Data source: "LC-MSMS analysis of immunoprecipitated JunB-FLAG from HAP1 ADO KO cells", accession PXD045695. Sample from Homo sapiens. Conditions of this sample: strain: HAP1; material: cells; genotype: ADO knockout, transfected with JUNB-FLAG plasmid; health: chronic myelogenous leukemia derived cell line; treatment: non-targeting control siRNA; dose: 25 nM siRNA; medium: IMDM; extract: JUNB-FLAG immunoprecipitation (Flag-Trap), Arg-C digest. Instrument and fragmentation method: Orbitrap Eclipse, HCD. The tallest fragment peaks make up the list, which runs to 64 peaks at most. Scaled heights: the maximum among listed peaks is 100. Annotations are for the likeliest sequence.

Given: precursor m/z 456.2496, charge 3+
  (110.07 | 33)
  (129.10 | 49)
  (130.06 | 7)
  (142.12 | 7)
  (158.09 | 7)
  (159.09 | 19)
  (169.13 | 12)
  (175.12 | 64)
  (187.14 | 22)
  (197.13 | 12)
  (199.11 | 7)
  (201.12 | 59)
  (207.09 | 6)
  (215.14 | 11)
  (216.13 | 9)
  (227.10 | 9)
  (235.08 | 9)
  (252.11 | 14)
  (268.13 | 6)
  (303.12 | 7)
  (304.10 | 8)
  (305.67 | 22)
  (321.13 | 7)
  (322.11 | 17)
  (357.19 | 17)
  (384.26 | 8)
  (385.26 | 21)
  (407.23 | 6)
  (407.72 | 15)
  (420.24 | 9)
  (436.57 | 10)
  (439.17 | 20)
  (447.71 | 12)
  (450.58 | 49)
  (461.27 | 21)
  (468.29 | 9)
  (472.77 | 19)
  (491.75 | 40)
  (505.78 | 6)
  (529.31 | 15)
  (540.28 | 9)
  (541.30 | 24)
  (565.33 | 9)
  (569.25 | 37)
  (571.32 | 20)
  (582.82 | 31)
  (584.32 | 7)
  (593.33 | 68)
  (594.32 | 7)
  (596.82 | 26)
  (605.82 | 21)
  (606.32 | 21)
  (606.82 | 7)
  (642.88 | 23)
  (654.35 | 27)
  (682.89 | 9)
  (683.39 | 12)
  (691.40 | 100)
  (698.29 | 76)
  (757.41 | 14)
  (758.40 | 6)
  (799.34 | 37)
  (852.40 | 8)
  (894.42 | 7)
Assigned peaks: y1 +R 175.12, y3 +PL 385.26, y5 +DA 571.32, y6 +W 757.41, y8 2+ +PR 505.78, y9 2+ +A 541.30, y10 2+ +E 605.82, b3 +REA 357.19, b5 2+ +PR 305.67, b8 2+ +WDA 491.75, b9 2+ +P 540.28, b10 2+ +L 596.82, y1-NH3 158.09, b7-NH3 894.42, b7-NH3 2+ 447.71, p-NH3 3+ 450.58, Imm-W 159.09, y10 2+ 13C 606.32
Ranking:
1. REAPRWDAPLR (prob. 0.99)
Modified residues: none | Elemental formula: C60H95N21O16 | Mass error: +0.3 ppm | Explained intensity: 31% | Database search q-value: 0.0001 | Source protein: Progranulin (GRN, P28799) | Residues: 575-585 | Protein's organism: Homo sapiens | Order not fixed by the main ion series: P4-R5, D7-A8